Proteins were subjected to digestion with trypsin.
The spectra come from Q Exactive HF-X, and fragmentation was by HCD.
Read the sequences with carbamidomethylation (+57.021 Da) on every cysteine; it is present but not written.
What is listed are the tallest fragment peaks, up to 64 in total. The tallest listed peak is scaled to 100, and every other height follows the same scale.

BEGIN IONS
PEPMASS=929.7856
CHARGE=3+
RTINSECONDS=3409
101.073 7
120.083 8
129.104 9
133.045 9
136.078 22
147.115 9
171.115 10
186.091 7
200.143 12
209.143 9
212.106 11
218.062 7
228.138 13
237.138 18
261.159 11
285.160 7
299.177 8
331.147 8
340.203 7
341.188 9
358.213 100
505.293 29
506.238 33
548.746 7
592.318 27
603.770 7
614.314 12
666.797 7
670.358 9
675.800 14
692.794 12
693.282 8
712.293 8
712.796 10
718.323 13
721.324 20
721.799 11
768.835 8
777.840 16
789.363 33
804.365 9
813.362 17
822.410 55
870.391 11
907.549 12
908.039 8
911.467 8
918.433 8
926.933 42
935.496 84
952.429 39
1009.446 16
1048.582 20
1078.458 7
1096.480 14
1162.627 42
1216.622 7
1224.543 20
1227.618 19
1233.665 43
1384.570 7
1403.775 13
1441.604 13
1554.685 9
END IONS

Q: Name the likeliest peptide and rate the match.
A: HVGPDPDAYGSQCGLANIITESFPNK, probability 0.99

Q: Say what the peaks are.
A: 101.073 -> immonium Q, 120.083 -> immonium F, 129.104 -> y1-H2O, 133.045 -> immonium C(cam), 136.078 -> immonium Y, 147.115 -> y1, 171.115 -> internal-GL, 186.091 -> internal-AN, 200.143 -> internal-NI-CO, 209.143 -> a2, 212.106 -> internal-PN, 218.062 -> internal-CG, 228.138 -> internal-NI, 237.138 -> b2, 261.159 -> y2, 299.177 -> internal-LAN, 331.147 -> internal-CGL, 340.203 -> y3-H2O, 341.188 -> y3-NH3, 358.213 -> y3, 506.238 -> b5, 548.746 -> b11++, 592.318 -> y5, 603.770 -> b12-H2O++, 692.794 -> b13++, 712.293 -> b14-H2O++, 712.796 -> b14-NH3++, 718.323 -> b7, 768.835 -> b15-H2O++, 777.840 -> b15++, 789.363 -> b8, 804.365 -> b16-H2O++, 813.362 -> b16++, 822.410 -> y7, 870.391 -> b17++, 926.933 -> b18++, 935.496 -> y8, 952.429 -> b9, 1009.446 -> b10, 1048.582 -> y9, 1096.480 -> b11, 1162.627 -> y10, 1224.543 -> b12, 1233.665 -> y11, 1384.570 -> b13, 1403.775 -> y13, 1441.604 -> b14, 1554.685 -> b15